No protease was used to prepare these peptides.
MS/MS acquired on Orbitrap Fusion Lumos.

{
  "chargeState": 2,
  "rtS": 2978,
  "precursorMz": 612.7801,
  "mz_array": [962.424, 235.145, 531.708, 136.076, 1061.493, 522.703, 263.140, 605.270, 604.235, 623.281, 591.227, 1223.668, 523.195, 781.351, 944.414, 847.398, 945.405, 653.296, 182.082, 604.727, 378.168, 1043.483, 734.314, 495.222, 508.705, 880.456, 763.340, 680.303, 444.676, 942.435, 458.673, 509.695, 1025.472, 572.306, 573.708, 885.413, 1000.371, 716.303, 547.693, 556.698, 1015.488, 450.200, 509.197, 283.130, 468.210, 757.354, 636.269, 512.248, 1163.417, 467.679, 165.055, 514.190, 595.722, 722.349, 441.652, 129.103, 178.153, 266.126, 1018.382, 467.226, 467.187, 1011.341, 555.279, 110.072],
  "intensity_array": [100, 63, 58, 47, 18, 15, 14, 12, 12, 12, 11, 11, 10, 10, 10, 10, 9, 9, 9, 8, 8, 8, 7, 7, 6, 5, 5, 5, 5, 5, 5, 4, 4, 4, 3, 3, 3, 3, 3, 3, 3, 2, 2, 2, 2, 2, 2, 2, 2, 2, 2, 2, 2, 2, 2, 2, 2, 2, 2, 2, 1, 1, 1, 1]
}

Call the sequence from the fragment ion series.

The precursor at m/z 612.7801, charge 2+, has a neutral mass of 1223.546 Da.

The y series is read from the C-terminus and starts from water plus a proton (19.018):
y1 182.082: +163.064 = Y
y2 283.130: +101.048 = T
y4 468.210: +185.080 = a gap that could be A + N, or G + Q
y5 605.270: +137.060 = H
y6 734.314: +129.044 = E
y7 847.398: +113.084 = L/I
y8 962.424: +115.026 = D
y9 1061.493: +99.069 = V
Step from the final y ion to the whole peptide (MH+): 163.06 = Y

Series: b; read from: N-terminus; start: a proton (1.007):
b2 263.140: +262.133 = a gap that could be V + Y
b3 378.168: +115.028 = D
b? 757.354: +379.186 = a gap of unknown composition
b? 885.413: +128.059 = Q
b? 942.435: +57.022 = G
b? 1043.483: +101.048 = T
Last b ion to whole peptide (MH+, less water): 163.06 = Y

This spectrum was matched to YVDLEHQGTY, which has a computed mass of 1223.546 Da. Note that the steps do not separate L from I.

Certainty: 99%
Explained peaks: 110.072 is imm. H, 136.076 is imm. Y, 182.082 is y1, 235.145 is a2, 263.140 is b2, 266.126 is internal HQ, 283.130 is y2, 378.168 is b3, 450.200 is y4-H2O, 468.210 is y4, 495.222 is internal DLEH, 605.270 is y5, 716.303 is y6-H2O, 734.314 is y6, 757.354 is b6, 847.398 is y7, 885.413 is b7, 942.435 is b8, 944.414 is y8-H2O, 945.405 is y8-NH3, 962.424 is y8, 1015.488 is a9, 1025.472 is b9-H2O, 1043.483 is b9, 1061.493 is y9
Probable second peptide in the scan: KSDLQPPNYY (2+), giving 572.306 is b5, 653.296 is y5, 781.351 is y6, 880.456 is b8